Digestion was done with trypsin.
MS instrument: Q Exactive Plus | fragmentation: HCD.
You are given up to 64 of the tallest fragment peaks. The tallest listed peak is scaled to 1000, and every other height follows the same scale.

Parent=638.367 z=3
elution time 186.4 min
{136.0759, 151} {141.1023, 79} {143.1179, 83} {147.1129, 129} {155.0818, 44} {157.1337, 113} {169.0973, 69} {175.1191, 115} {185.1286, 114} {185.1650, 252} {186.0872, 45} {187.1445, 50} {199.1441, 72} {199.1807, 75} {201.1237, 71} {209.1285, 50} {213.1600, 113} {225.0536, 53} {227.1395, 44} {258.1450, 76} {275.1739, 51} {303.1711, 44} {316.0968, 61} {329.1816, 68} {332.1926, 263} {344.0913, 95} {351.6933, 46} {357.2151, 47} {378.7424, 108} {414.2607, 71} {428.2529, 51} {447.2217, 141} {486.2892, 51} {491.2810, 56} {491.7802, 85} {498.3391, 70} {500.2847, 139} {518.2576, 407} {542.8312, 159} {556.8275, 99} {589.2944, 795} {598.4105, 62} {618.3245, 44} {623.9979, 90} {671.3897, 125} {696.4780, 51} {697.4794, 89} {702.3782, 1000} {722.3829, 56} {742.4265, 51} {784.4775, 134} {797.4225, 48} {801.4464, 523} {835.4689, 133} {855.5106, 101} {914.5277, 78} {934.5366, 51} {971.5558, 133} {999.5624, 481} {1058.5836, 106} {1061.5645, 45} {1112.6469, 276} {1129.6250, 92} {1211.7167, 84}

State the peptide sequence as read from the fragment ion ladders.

The neutral mass is 1912.079 Da for the 3+ precursor at m/z 638.367.

y series, read from the C-terminus, starting from water plus a proton (19.018):
y1 147.1129: +128.0951 = K
y2 275.1739: +128.0610 = Q
y3 332.1926: +57.0187 = G
y4 447.2217: +115.0291 = D
y5 518.2576: +71.0359 = A
y6 589.2944: +71.0368 = A
y7 702.3782: +113.0838 = L/I
y8 801.4464: +99.0682 = V
y9 914.5277: +113.0813 = L/I
y10 971.5558: +57.0281 = G
y11 1058.5836: +87.0278 = S
y12 1129.6250: +71.0414 = A
What is left from the last y ion to MH+: 783.46 = an unread stretch

b ladder, read from the N-terminal end, beginning with a proton (1.007):
b2 169.0973: +168.0900 = a mass that would fit A + P
b 671.3897: +502.2924 = an unread stretch
b 784.4775: +113.0878 = L/I
b 855.5106: +71.0331 = A
b 999.5624: +144.0518 = a mass that would fit G + S
b 1112.6469: +113.0845 = L/I
b 1211.7167: +99.0698 = V

Partial sequence: [gap 168.0900][gap 502.2924]LASGLVLAADGQK. Each L may be isoleucine.

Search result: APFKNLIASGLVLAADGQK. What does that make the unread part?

- AP: calculated 168.090, observed 168.0900
- FKNL: calculated 502.290, observed 502.2924
Its calculated mass is 1912.078 Da, and the precursor gives 1912.079.

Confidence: high, 99%
Peak annotations: 141.1023 (a2+), 147.1129 (y1+), 157.1337 (int IA-CO), 169.0973 (b2+), 185.1286 (int IA), 185.1650 (int LV-CO), 186.0872 (int GQ), 213.1600 (int LV), 258.1450 (y2-NH3+), 275.1739 (y2+), 329.1816 (int IASG), 332.1926 (y3+), 351.6933 (y7++), 357.2151 (int SGLV), 447.2217 (y4+), 491.2810 (b10-H2O++), 500.2847 (b10++), 518.2576 (y5+), 556.8275 (b11++), 589.2944 (y6+), 671.3897 (b6+), 702.3782 (y7+), 784.4775 (b7+), 801.4464 (y8+), 855.5106 (b8+), 914.5277 (y9+), 971.5558 (y10+), 999.5624 (b10+), 1058.5836 (y11+), 1112.6469 (b11+), 1129.6250 (y12+), 1211.7167 (b12+)